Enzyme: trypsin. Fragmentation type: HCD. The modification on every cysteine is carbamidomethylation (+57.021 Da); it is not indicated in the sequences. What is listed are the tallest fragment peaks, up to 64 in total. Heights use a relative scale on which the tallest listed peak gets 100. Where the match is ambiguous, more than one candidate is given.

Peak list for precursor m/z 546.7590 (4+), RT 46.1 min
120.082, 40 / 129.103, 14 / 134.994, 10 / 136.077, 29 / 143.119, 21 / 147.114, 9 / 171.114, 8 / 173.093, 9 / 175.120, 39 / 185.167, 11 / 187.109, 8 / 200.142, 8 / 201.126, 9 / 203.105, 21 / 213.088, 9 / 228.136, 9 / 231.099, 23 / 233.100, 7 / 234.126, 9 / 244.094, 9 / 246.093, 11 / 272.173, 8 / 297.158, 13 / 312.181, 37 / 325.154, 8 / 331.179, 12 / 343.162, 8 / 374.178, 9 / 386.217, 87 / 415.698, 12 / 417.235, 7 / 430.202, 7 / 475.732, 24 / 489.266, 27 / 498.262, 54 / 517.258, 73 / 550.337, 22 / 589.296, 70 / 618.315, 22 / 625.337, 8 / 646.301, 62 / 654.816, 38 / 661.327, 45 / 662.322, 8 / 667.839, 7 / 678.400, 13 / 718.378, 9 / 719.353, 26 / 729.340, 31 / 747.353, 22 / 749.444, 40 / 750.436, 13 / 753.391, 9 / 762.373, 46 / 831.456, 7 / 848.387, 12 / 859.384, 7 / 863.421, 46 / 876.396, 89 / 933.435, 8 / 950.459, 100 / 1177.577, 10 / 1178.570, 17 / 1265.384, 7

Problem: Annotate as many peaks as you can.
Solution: 175.120 -> y1, 312.181 -> y2, 498.262 -> y3, 661.327 -> y4, 762.373 -> y5, 863.421 -> y6, 950.459 -> y7, 475.732 -> y7++, 1177.577 -> y10, 589.296 -> y10++, 654.816 -> y11++, 386.217 -> b3, 517.258 -> b4, 646.301 -> b5, 747.353 -> b6, 374.178 -> b6++, 876.396 -> b7, 933.435 -> y7-NH3, 729.340 -> b6-H2O, 489.266 -> a4, 719.353 -> a6, 143.119 -> int. GI-CO, 171.114 -> int. GI, 201.126 -> int. IS, 203.105 -> int. TT, 213.088 -> int. ET-H2O, 228.136 -> int. GGI, 231.099 -> int. ET, 246.093 -> int. MGG, 136.077 -> immonium Y

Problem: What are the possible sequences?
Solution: RTQMETEMGGISTTYWHR 99%